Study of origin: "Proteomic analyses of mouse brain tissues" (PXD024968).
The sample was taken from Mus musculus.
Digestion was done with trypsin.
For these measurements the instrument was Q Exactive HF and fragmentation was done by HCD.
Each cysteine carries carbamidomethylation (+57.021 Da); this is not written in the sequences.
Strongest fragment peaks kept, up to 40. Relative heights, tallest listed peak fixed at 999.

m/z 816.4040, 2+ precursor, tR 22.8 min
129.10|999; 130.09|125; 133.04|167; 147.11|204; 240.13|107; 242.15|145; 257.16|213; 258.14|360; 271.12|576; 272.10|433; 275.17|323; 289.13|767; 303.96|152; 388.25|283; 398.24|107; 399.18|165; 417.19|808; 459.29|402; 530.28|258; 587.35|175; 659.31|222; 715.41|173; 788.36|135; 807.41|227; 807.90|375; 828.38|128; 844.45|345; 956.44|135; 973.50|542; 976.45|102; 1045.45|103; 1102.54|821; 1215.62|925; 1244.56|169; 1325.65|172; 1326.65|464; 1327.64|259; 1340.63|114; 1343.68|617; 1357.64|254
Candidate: CKQLEEEQQALQK (confidence 99%)
PTMs: only the fixed ones
Elemental formula: C67H114N20O25S
Calculated monoisotopic mass: 1630.7985 Da
Mass error: -3.1 ppm
Explained intensity: 89%
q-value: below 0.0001
Neutral mass: 1630.793 Da
Marked peaks:
129.10|999 [y1-H2O+]; 130.09|125 [y1-NH3+]; 133.04|167 [a1+]; 147.11|204 [y1+]; 240.13|107 [?]; 242.15|145 [int QL]; 257.16|213 [y2-H2O+]; 258.14|360 [y2-NH3+]; 271.12|576 [b2-H2O+]; 272.10|433 [b2-NH3+]; 275.17|323 [y2+]; 289.13|767 [b2+]; 303.96|152 [?]; 388.25|283 [y3+]; 398.24|107 [?]; 399.18|165 [b3-H2O+]; 417.19|808 [b3+]; 459.29|402 [y4+]; 530.28|258 [b4+]; 587.35|175 [y5+]; 659.31|222 [b5+]; 715.41|173 [y6+]; 788.36|135 [b6+]; 807.41|227 [?]; 807.90|375 [parent-NH3++]; 828.38|128 [?]; 844.45|345 [y7+]; 956.44|135 [?]; 973.50|542 [y8+]; 976.45|102 [?]; 1045.45|103 [?]; 1102.54|821 [y9+]; 1215.62|925 [y10+]; 1244.56|169 [b10+]; 1325.65|172 [?]; 1326.65|464 [y11-NH3+]; 1327.64|259 [?]; 1340.63|114 [b11-NH3+]; 1343.68|617 [y11+]; 1357.64|254 [b11+]